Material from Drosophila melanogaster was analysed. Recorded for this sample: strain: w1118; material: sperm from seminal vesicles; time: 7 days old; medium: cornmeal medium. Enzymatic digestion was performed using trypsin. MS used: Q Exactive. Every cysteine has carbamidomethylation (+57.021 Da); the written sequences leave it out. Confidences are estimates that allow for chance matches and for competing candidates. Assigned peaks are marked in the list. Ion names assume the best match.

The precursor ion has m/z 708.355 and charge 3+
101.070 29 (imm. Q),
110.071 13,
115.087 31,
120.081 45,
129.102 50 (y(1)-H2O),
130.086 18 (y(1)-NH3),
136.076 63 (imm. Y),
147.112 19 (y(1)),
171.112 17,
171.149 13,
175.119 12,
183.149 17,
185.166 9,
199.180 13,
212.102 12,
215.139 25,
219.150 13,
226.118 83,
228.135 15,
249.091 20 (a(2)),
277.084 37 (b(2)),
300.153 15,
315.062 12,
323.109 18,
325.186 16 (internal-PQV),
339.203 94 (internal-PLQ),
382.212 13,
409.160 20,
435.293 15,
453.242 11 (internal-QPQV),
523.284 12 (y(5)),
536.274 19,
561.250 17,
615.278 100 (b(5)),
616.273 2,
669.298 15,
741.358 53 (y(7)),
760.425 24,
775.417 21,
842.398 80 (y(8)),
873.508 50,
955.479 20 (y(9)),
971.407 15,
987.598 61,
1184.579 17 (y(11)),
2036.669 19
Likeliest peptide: M(ox)EPLQPQVQTLTSMAAYAK (90%)
Modifications: oxidation on M1; Elemental formula: C92H151N23O30S2; Calculated monoisotopic mass: 2122.0439 Da; Bond coverage: 8 of 18; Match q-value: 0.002; Protein: Dynein heavy chain at 62B (Dhc62B, Q7KVA7); Protein positions: 356-374; Protein's organism: Drosophila melanogaster; Observed mass: 2122.043 Da; Stretches of unproven order: M1-E2, P3-Q5, P6-V8, Q9-T10, S13-M14, A15-A18